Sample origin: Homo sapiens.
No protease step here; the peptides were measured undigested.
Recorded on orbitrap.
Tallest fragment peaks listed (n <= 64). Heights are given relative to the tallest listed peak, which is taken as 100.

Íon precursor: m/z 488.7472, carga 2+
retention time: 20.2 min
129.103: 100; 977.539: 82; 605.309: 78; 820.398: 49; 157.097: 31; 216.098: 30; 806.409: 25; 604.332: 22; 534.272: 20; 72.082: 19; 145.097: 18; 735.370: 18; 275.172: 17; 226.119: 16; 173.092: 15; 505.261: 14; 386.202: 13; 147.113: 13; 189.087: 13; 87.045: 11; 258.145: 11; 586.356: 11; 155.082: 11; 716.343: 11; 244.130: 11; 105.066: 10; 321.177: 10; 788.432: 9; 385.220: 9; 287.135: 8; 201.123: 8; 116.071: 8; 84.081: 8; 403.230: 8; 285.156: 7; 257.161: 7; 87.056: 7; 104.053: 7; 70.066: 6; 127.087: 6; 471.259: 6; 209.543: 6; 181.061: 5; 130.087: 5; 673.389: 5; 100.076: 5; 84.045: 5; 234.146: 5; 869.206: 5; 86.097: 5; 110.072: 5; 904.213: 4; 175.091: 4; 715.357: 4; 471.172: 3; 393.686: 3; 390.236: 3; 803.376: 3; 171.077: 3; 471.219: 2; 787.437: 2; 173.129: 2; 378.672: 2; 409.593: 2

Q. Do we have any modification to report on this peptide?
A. No.

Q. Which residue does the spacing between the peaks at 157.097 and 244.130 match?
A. The observed gap, 87.033, agrees with the residue mass of serine (S), 87.032.

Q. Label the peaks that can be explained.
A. 129.103 a(2), 605.309 y(5), 820.398 y(7), 157.097 b(2), 216.098 int SQ, 534.272 y(4), 72.082 imm V, 275.172 y(2), 226.119 b(3)-18, 386.202 y(3)-17, 147.113 y(1), 258.145 y(2)-17, 716.343 y(6)-17, 244.130 b(3), 385.220 y(3)-18, 287.135 int SQA, 84.081 imm K-17, 403.230 y(3), 257.161 y(2)-18, 104.053 imm M, 130.087 y(1)-17, 84.045 imm Q-17, 803.376 y(7)-17

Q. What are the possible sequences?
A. GVSQAMQQK
ID confidence: 0.99
Likely interfering peptide: STNSPVGVSK (2+), giving 189.087 b(2), 234.146 y(2), 390.236 y(4), 586.356 y(6), 673.389 y(7), 787.437 y(8)